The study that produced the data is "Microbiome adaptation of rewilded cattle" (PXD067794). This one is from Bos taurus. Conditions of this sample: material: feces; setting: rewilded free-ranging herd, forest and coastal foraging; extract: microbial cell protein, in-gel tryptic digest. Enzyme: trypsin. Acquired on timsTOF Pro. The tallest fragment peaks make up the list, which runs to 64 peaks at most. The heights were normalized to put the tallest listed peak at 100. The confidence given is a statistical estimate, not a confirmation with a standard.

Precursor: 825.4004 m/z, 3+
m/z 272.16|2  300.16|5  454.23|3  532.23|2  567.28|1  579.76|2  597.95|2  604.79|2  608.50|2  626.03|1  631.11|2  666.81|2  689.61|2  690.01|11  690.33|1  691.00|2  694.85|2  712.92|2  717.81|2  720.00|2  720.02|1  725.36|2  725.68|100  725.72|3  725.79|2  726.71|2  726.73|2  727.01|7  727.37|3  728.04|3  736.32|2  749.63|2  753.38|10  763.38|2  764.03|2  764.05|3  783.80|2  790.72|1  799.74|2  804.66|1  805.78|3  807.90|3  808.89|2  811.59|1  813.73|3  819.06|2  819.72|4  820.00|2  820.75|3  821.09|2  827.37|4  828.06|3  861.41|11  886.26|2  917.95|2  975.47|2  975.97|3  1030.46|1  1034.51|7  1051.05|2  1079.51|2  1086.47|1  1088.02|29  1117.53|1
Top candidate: no confident match